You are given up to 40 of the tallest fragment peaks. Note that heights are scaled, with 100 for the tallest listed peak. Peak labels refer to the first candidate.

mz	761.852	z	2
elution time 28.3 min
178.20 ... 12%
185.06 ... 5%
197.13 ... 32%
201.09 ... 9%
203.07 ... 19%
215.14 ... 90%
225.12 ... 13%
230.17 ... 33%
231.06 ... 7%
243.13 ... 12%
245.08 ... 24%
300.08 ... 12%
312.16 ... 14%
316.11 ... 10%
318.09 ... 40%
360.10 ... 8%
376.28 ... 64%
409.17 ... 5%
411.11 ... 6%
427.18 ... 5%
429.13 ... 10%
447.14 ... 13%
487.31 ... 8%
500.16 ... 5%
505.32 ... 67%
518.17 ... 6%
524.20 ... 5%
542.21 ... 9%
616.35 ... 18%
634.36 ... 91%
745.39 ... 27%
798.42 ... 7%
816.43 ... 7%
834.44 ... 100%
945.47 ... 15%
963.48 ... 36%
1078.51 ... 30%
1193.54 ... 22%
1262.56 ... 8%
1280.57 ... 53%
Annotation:
ion	m/z
y1 +K(tmt)	376.28
y2 +E	505.32
y3 +E	634.36
y5 +AE	834.44
y6 +E	963.48
y7 +D	1078.51
y8 +D	1193.54
y9 +S	1280.57
b2 +EI	243.13
y2-H2O	487.31
y3-H2O	616.35
y4-H2O	745.39
y5-H2O	816.43
y6-H2O	945.47
y9-H2O	1262.56
b2-H2O	225.12
b3-H2O	312.16
b4-H2O	427.18
b5-H2O	542.21
a2	215.14
internal-SD-H2O	185.06
internal-EA	201.09
internal-SD	203.07
internal-DD	231.06
internal-DE	245.08
internal-SDD-H2O	300.08
internal-DEA	316.11
internal-SDD	318.09
internal-DDE	360.10
internal-SDDE	447.14
intact tag	230.17
Plausible peptides:
- EISDDEAEEEK(tmt) (99%)
PTMs: a TMT 6/10/11-plex tag on K11
Theoretical neutral mass: 1521.6885 Da
Share of listed intensity explained: 91%
Cleavages seen: 8 of 10
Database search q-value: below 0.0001
From protein: Heat shock protein HSP 90-beta (Hsp90ab1, P11499)
Location: 224-234
Neutral mass: 1521.689 Da

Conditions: The sample derives from Mus musculus. Sample details: run type: fraction series; material: liver; genotype: Hlcs floxed; time: 24 h fasted; tmt mix: eGFP-injected control and iCre-injected Hlcs liver knockout; fraction: 14. Cleavage enzyme: trypsin. The spectra come from Orbitrap Fusion Lumos, and fragmentation was by HCD.